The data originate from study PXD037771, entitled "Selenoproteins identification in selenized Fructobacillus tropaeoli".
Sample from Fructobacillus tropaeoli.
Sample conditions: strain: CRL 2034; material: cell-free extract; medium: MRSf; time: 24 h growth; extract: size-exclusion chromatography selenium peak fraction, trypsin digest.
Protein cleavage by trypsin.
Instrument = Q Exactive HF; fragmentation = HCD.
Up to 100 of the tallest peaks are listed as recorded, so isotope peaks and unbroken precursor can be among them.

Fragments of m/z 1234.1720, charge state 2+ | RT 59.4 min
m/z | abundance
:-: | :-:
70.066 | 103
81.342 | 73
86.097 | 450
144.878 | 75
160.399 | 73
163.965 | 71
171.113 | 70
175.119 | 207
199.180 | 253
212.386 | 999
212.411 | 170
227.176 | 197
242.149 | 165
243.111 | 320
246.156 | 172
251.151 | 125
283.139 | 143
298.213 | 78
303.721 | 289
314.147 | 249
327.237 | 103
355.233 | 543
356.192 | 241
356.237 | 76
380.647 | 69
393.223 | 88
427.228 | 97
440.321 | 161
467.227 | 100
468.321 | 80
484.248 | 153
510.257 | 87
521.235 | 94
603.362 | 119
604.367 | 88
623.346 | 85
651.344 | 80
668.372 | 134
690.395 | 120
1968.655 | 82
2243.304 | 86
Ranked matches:
1. IIAGINQAPNATVITNADSPIFAR - 0.90
PTMs: none | Monoisotopic mass: 2466.3231 Da | Cleavages seen: 9 of 23 | Taxon: Fructobacillus tropaeoli
Explained peaks:
m/z 70.066: imm(P)
m/z 86.097: imm(L/I)
m/z 175.119: y1
m/z 199.180: a2
m/z 227.176: b2
m/z 242.149: internal IAG
m/z 246.156: y2
m/z 283.139: internal APN
m/z 298.213: b3
m/z 314.147: internal NQA
m/z 327.237: a4
m/z 355.233: b4
m/z 356.192: internal INQ
m/z 356.237: b4 13C
m/z 393.223: y3
m/z 427.228: internal INQA
m/z 440.321: a5
m/z 468.321: b5
m/z 603.362: y5
m/z 604.367: y5 13C
m/z 690.395: y6